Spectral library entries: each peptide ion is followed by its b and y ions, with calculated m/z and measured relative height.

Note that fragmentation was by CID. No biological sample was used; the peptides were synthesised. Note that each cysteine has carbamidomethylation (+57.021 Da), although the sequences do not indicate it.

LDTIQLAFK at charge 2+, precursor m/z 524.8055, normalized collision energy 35
229.118 35 b2
294.181 35 y2
330.166 17 b3
365.218 22 y3
410.750 13 y7(2+)
443.250 9 b4
478.302 26 y4
571.309 9 b5
606.361 78 y5
684.393 9 b6
719.445 26 y6
755.430 22 b7
820.493 100 y7
902.498 13 b8
935.520 13 y8

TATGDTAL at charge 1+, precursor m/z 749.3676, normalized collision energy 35
274.140 11 b3
446.188 38 b5
476.235 10 y5
547.236 43 b6
577.283 56 y6
618.273 100 b7

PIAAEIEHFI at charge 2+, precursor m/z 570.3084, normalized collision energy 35
211.144 16 b2
279.170 7 y2
282.181 13 b3
353.218 7 b4
416.229 9 y3
431.227 40 b8(2+)
482.261 12 b5
504.761 35 b9(2+)
521.782 4 y9(2+)
545.272 11 y4
595.345 7 b6
658.356 15 y5
724.388 9 b7
787.398 18 y6
858.436 24 y7
861.446 19 b8
929.473 100 y8
1008.515 2 b9
1042.557 6 y9

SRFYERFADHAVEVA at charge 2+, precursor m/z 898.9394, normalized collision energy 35
554.272 4 b4
586.778 23 b9(2+)
625.330 50 y6
655.307 10 b10(2+)
683.315 13 b5
690.826 9 b11(2+)
740.357 13 y7
804.881 52 b13(2+)
811.394 2 y8
839.416 5 b6
854.416 24 b14(2+)
855.423 11 y14(2+)
958.463 2 y9
1057.521 4 b8
1114.564 10 y10
1172.548 100 b9
1243.607 1 y11
1553.738 3 y13

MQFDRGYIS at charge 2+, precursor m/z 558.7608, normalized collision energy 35
219.134 9 y2
260.106 13 b2
407.175 3 b3
429.211 2 y7(2+)
449.697 14 b7(2+)
493.241 4 y8(2+)
506.239 100 b8(2+)
522.202 6 b4
678.303 2 b5
710.347 3 y6
735.324 2 b6
857.415 31 y7
898.388 27 b7
985.474 2 y8
1011.472 4 b8

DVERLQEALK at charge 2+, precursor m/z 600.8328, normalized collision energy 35
260.197 22 y2
294.671 1 y5(2+)
331.234 46 y3
344.145 5 b3
351.213 1 y6(2+)
371.198 4 b6(2+)
429.264 1 y7(2+)
435.719 11 b7(2+)
460.277 8 y4
471.238 19 b8(2+)
500.246 33 b4
527.780 10 b9(2+)
543.319 8 y9(2+)
588.335 6 y5
613.330 3 b5
701.419 60 y6
870.432 42 b7
941.469 53 b8
1054.553 100 b9

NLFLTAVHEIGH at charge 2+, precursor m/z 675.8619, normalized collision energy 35
213.098 11 y2
228.134 8 b2
326.182 8 y3
375.203 50 b3
381.698 3 y7(2+)
432.222 8 y8(2+)
455.225 11 y4
488.287 16 b4
488.764 5 y9(2+)
513.274 8 b9(2+)
562.298 100 y10(2+)
569.816 8 b10(2+)
589.334 13 b5
592.284 37 y5
598.327 5 b11(2+)
618.840 45 y11(2+)
660.372 11 b6
691.352 26 y6
759.440 11 b7
762.389 39 y7
863.437 79 y8
896.499 11 b8
976.521 61 y9
1025.542 13 b9
1123.589 34 y10
1138.625 24 b10
1195.647 18 b11

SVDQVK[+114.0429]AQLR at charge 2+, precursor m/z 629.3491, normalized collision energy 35
187.108 2 b2
288.203 15 y2
302.135 5 b3
365.222 2 y5(2+)
386.203 1 b6(2+)
414.756 6 y6(2+)
416.262 29 y3
421.722 1 b7(2+)
430.193 11 b4
478.785 7 y7(2+)
485.751 2 b8(2+)
487.299 69 y4
529.262 27 b5
536.299 100 y8(2+)
542.293 3 b9(2+)
585.833 10 y9(2+)
729.437 83 y5
771.400 25 b6
828.505 26 y6
842.437 10 b7
956.564 5 y7
970.495 8 b8
1071.591 12 y8
1083.579 15 b9

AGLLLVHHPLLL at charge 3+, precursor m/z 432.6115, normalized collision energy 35
132.102 2 y1
245.186 4 y2
352.726 3 b7(2+)
355.234 3 b4
421.256 2 b8(2+)
471.300 3 y8(2+)
526.324 14 b10(2+)
527.842 11 y9(2+)
582.866 100 b11(2+)
584.384 25 y10(2+)
592.382 3 y5
612.895 9 y11(2+)

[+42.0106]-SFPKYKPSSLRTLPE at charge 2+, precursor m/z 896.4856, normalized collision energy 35
374.171 1 b3
502.266 1 b4
615.346 2 y5
645.856 2 y11(2+)
665.329 16 b5
667.367 2 b11(2+)
709.904 4 y12(2+)
717.891 1 b12(2+)
728.430 2 y6
758.430 38 y13(2+)
774.433 29 b13(2+)
793.424 6 b6
815.462 2 y7
822.959 4 b14(2+)
831.964 12 y14(2+)
902.494 2 y8
999.547 100 y9
1127.642 32 y10
1290.705 22 y11
1418.800 4 y12
1515.853 2 y13
1547.858 3 b13

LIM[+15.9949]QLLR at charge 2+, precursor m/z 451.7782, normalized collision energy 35
175.119 20 y1
227.175 20 b2
288.203 17 y2
338.694 34 y5(2+)
374.211 12 b3
395.236 22 y6(2+)
401.287 7 y3
502.269 5 b4
529.346 22 y4
615.353 7 b5
676.381 100 y5
728.438 12 b6